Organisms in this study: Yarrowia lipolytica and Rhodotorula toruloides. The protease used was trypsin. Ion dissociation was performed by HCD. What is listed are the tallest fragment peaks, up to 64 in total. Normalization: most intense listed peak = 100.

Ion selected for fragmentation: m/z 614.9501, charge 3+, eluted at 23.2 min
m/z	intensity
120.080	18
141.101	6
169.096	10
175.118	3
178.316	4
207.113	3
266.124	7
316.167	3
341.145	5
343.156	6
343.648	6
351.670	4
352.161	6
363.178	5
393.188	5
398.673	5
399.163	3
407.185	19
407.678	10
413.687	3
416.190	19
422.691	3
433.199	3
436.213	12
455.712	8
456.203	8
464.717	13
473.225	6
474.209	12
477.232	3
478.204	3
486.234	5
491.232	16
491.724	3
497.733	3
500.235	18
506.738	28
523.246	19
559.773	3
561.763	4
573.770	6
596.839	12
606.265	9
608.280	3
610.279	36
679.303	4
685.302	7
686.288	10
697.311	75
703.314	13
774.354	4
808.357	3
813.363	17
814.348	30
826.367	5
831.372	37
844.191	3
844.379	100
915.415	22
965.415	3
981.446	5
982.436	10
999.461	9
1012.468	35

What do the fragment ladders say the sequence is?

The precursor m/z of 614.9501 at charge 3+ translates to a neutral mass of 1841.828 Da.

The y ions, taken from the C-terminus, build up from water plus a proton (19.018):
y1 175.118: +156.100 = R
y? 436.213: +261.095 = maybe F + N, or M(+15.99) + N; order not shown
y? 523.246: +87.033 = S
y? 610.279: +87.033 = S
y? 697.311: +87.032 = S
y? 844.379: +147.068 = F
y? 915.415: +71.036 = A
y? 1012.468: +97.053 = P
Between the last y ion and the whole peptide (MH+): 830.37 = a gap that this step does not resolve

b series | from N-terminus | start H+ (1.007):
b? 363.178: +362.171 = a gap that this step does not resolve
b? 491.232: +128.054 = Q
b? 703.314: +212.082 = maybe D + P; order not shown
b? 831.372: +128.058 = Q
b? 999.461: +168.089 = maybe A + P; order not shown

These singly charged ions give only part of the sequence: {362.171}Q{212.082}QPAFSSS{261.095}R.

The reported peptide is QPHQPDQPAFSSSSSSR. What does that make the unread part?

QPH weighs 362.170, for the gap of 362.171.
PD weighs 212.080, for the gap of 212.082.
SSS weighs 261.096, for the gap of 261.095.
Whole peptide: calculated 1841.829 Da, measured 1841.828.

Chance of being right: 99%
Fragment assignments: immonium F at 120.080; int. PA-CO at 141.101; int. PA at 169.096; y1 at 175.118; int. HQ at 266.124; int. PAF at 316.167; int. QPD at 341.145; b6-H2O^2 at 343.156; b6-NH3^2 at 343.648; b6^2 at 352.161; b3 at 363.178; b7-H2O^2 at 407.185; b7-NH3^2 at 407.678; y8-H2O^2 at 413.687; b7^2 at 416.190; y8^2 at 422.691; y4 at 436.213; b8-H2O^2 at 455.712; b8-NH3^2 at 456.203; b8^2 at 464.717; b4-H2O at 473.225; b4-NH3 at 474.209; int. HQPD at 478.204; b4 at 491.232; b9-NH3^2 at 491.724; y10-H2O^2 at 497.733; b9^2 at 500.235; y10^2 at 506.738; y5 at 523.246; y11-H2O^2 at 561.763; b10^2 at 573.770; b11-H2O^2 at 608.280; y6 at 610.279; y7-H2O at 679.303; b6-H2O at 685.302; b6-NH3 at 686.288; y7 at 697.311; b6 at 703.314; b7-H2O at 813.363; b7-NH3 at 814.348; y8-H2O at 826.367; b7 at 831.372; y8 at 844.379; y9 at 915.415; b9-H2O at 981.446; b9-NH3 at 982.436; b9 at 999.461; y10 at 1012.468